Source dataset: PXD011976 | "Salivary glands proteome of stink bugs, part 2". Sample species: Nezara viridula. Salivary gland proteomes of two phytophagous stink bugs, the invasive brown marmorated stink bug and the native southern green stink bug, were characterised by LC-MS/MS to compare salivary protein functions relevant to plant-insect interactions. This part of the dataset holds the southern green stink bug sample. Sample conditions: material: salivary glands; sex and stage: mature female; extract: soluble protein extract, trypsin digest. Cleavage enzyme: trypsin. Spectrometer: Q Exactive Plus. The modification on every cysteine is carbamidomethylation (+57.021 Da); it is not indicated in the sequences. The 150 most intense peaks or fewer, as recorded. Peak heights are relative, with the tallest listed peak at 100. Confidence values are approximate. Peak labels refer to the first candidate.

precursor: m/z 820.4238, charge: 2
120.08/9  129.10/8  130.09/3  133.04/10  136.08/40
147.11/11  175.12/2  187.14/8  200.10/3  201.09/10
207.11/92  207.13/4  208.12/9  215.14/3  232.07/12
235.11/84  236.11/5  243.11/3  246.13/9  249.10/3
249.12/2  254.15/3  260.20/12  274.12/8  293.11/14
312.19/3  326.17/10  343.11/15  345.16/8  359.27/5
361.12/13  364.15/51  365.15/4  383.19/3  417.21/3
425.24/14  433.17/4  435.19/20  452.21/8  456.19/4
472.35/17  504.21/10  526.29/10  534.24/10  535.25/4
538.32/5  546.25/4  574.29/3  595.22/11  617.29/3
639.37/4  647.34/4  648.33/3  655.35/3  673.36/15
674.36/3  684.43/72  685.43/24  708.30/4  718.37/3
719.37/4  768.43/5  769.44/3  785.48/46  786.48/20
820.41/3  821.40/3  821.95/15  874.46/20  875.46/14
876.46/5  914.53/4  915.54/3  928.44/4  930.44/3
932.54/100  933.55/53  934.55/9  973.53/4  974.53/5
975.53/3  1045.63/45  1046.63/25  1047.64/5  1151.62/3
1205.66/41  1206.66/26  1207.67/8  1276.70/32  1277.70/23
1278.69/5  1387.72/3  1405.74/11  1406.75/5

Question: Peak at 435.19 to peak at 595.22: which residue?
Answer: The gap amounts to 160.03; the matching residue is cysteine (C) with carbamidomethylation at residue mass 160.03.

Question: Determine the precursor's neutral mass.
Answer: 1638.833 Da, which is the difference m/z − 1.00728 multiplied by 2.

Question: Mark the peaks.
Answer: 932.54: y8, 207.11: a2, 235.11: b2, 684.43: y6, 933.55: y8 isotope, 364.15: b3, 785.48: y7, 1045.63: y9, 1205.66: y10, 136.08: imm(Y), 1276.70: y11, 1206.66: y10 isotope, 1046.63: y9 isotope, 685.43: y6 isotope, 1277.70: y11 isotope, 435.19: b4, 786.48: y7 isotope, 472.35: y4, 343.11: internal EAC-18, 293.11: internal YE, 425.24: internal PDLV, 361.12: internal EAC, 260.20: y2, 232.07: internal AC, 147.11: y1, 1405.74: y12, 595.22: b5, 326.17: internal PDL, 201.09: internal EA, 133.04: imm(C(cam)), 208.12: a2 isotope, 120.08: imm(F), 934.55: y8 2nd isotope, 246.13: internal CI-28, 345.16: internal ACI, 1207.67: y10 2nd isotope, 129.10: y1-18, 274.12: internal CI, 236.11: b2 isotope, 538.32: internal PDLVI, 359.27: y3, 1406.75: y12 isotope, 1278.69: y11 2nd isotope, 1047.64: y9 2nd isotope, 914.53: y8-18, 365.15: b3 isotope, 708.30: b6, 130.09: y1-17, 1387.72: y12-18, 915.54: y8-18 isotope, 249.12: internal FT

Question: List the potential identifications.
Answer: AYEACIFTPDLVIK
Estimated confidence: 0.99
Apparently also in the isolation window: QHIECFIAEQNLVGVAIGAACR, charge 3, m/z 819.41; its peaks: 175.12: y1, 534.24: y5, 718.37: y7, 874.46: y9, 973.53: y10